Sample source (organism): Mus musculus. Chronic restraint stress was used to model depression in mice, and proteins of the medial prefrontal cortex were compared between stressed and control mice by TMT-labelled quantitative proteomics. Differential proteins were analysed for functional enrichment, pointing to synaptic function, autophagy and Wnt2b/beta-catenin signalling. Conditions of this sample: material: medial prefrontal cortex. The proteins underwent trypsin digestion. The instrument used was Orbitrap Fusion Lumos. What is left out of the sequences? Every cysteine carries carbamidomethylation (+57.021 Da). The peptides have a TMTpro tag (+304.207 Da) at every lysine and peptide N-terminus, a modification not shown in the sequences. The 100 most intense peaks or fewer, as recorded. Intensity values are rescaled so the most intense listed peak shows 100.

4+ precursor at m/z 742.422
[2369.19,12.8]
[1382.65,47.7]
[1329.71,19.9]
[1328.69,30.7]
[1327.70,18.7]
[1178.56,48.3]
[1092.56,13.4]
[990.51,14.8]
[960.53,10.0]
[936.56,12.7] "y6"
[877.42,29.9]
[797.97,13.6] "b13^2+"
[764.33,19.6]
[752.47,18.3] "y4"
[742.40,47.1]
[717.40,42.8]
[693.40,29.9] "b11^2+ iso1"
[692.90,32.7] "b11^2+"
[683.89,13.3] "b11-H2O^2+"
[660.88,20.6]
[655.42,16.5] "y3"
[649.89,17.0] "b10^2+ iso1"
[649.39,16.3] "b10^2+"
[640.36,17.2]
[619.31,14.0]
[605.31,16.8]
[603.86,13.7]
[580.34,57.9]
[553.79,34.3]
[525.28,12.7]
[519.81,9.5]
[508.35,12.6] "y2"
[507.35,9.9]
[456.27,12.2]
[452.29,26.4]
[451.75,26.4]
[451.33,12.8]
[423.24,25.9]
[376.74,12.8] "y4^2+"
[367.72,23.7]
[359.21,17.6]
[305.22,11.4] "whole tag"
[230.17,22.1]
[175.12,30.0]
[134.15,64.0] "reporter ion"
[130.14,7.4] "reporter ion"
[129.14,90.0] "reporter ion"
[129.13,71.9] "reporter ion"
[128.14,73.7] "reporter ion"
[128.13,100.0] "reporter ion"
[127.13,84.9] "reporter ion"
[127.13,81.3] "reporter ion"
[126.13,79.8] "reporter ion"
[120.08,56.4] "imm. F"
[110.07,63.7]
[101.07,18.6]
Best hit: TRPGAVSPLNSPLSTTFPSPFGK
How sure: strong
Mods: only the fixed ones | Chemical formula: C123[13C]14H218N30[15N]4O38 | Calculated monoisotopic mass: 2965.6522 Da | Matched intensity: 52% | Cleavages seen: 7 of 22 | Neutral mass: 2965.659 Da
Likely also present: FQHQGFGMLLMEEAER (3+), giving y1 at 175.12 | b3 at 717.40 | y6 at 764.33 | y7 at 877.42 | y8 at 990.51 | y10 at 1178.56